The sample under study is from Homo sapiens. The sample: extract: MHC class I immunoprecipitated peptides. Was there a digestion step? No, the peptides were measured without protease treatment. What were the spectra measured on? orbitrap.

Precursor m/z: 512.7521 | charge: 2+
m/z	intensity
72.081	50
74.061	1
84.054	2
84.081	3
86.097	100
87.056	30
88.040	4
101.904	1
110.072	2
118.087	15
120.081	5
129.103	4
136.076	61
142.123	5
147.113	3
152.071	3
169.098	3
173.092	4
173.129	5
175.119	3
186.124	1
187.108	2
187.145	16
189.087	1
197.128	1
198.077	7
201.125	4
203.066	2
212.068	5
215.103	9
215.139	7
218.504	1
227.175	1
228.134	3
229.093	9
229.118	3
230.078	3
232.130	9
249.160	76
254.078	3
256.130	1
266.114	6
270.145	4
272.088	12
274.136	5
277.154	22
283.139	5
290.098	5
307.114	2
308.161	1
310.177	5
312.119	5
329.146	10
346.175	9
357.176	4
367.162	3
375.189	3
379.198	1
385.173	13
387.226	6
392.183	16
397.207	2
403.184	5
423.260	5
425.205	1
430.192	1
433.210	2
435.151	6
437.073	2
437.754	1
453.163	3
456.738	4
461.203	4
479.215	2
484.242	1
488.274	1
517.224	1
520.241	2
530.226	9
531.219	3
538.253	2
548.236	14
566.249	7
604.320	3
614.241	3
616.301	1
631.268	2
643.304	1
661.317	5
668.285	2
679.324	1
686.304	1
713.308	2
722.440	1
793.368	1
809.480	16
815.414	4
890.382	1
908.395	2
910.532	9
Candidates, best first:
* YIDSSINNV [confident, 99%]
Chemical formula: C44H69N11O17
Calculated monoisotopic mass: 1023.4873 Da
Bond coverage: 7 of 8
Source protein: AP2-associated protein kinase 1 (AAK1, Q2M2I8)
Species: Homo sapiens
Order taken from the database: Y1-I2
Assignments: 118.087 [y1], 232.130 [y2], 346.175 [y3], 277.154 [b2], 392.183 [b3], 479.215 [b4], 566.249 [b5], 679.324 [b6], 793.368 [b7], 215.103 [y2-NH3], 329.146 [y3-NH3], 616.301 [y6-NH3], 461.203 [b4-H2O], 548.236 [b5-H2O], 661.317 [b6-H2O], 890.382 [b8-NH3], 249.160 [a2], 538.253 [a5], 173.129 [int. SI-CO], 201.125 [int. SI], 203.066 [int. DS], 228.134 [int. IN], 229.093 [int. NN], 229.118 [int. ID], 272.088 [int. DSS-H2O], 290.098 [int. DSS], 403.184 [int. IDSS], 72.081 [Imm-V], 86.097 [Imm-L/I], 87.056 [Imm-N], 88.040 [Imm-D], 136.076 [Imm-Y]